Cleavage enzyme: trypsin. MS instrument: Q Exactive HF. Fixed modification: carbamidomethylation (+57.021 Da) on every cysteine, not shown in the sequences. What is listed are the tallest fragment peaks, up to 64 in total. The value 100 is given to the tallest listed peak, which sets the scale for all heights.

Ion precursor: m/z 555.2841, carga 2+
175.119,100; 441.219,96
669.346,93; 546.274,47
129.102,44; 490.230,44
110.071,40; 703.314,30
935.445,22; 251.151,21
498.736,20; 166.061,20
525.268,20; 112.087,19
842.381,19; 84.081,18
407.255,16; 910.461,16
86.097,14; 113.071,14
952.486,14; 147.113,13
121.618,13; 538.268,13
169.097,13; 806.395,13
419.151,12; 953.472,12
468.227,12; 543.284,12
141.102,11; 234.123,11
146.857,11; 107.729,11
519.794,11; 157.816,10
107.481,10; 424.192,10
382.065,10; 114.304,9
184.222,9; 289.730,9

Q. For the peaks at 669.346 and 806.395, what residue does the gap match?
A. For a gap of 137.049, the match is histidine (H), with residue mass 137.059.

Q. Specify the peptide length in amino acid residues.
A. The peptide has 8 residues.

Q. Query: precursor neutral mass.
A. The calculation (m/z − 1.00728) × 2 returns 1108.554 Da.

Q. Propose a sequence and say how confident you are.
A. IHRFDHER
Conf.: very strong

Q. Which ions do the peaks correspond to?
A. 175.119 is y1, 441.219 is y3, 703.314 is y5, 498.736 is y7^2, 251.151 is b2, 407.255 is b3, 669.346 is b5, 806.395 is b6, 935.445 is b7, 468.227 is b7^2, 424.192 is y3-17, 842.381 is y6-17, 490.230 is y7-17^2, 546.274 is parent-18^2, 86.097 is immonium L/I, 110.071 is immonium H, 112.087 is immonium R-17